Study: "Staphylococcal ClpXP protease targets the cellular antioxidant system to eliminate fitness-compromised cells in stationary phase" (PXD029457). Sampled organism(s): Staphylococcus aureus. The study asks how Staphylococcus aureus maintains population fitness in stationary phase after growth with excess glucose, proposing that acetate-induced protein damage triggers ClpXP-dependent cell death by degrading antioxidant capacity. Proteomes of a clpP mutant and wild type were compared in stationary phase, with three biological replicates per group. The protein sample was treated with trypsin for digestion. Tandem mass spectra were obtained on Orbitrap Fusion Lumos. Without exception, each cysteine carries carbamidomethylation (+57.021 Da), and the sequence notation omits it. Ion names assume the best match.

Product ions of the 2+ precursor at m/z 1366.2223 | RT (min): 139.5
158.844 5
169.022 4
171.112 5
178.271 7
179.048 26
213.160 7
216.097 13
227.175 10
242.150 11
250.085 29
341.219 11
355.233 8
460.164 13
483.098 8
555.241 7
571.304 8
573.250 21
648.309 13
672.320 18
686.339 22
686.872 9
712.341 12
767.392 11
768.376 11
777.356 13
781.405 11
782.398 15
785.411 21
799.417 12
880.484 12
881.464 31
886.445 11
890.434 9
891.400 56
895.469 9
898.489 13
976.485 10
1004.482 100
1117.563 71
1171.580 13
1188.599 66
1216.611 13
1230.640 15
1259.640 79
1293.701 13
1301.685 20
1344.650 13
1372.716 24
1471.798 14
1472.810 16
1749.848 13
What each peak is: 179.048 (y1+ +C), 250.085 (y2+ +A), 227.175 (b2+ +II), 341.219 (b3+ +N), 571.304 (b5+ +TE), 686.339 (b6+ +D), 799.417 (b7+ +L), 898.489 (b8+ +V), 781.405 (b7-H2O+), 782.398 (b7-NH3+), 880.484 (b8-H2O+), 881.464 (b8-NH3+), 242.150 (int(AAV)), 355.233 (int(LAAV)), 460.164 (int(NTED)), 648.309 (int(PGEHNL))
Leading candidate: IINTEDLVLPGEHNLENILAAVLAC
Estimated confidence: fairly confident, 90%
Chemical formula: C120H199N31O39S
Precursor error: +1.4 ppm
Explained intensity: 25%
Backbone bonds with an ion: 8 of 24
Measured neutral mass: 2730.430 Da
Specificity: one end was not made by the enzyme
Order not shown by the fragments: T4-E5, L9-L23